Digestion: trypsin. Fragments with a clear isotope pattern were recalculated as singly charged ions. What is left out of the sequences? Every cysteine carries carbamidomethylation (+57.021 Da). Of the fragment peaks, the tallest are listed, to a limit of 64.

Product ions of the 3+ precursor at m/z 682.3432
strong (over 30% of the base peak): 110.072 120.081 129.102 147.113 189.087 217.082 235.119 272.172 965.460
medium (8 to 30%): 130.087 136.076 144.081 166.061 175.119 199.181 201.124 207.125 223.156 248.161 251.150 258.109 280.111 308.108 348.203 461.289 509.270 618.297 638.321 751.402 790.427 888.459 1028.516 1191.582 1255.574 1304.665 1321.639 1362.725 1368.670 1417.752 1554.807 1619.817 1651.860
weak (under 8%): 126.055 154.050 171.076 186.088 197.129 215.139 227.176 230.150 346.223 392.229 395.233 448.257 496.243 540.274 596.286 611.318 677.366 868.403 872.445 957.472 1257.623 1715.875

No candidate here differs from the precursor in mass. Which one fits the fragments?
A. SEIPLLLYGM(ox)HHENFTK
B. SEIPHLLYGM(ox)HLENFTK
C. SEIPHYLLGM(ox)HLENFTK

B.

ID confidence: near certain, 99%
Peaks accounted for: {"147.113": "y1", "248.161": "y2", "395.233": "y3", "509.270": "y4", "638.321": "y5", "751.402": "y6", "888.459": "y7", "1255.574": "y10", "1368.670": "y11", "1715.875": "y14", "217.082": "b2", "677.366": "b6", "129.102": "y1-H2O", "130.087": "y1-NH3", "230.150": "y2-H2O", "1028.516": "y9-CH4SO", "1191.582": "y10-CH4SO", "1304.665": "y11-CH4SO", "1417.752": "y12-CH4SO", "1554.807": "y13-CH4SO", "1651.860": "y14-CH4SO", "189.087": "a2", "348.203": "internal IPH", "461.289": "internal IPHL", "110.072": "imm H", "120.081": "imm F", "136.076": "imm Y"}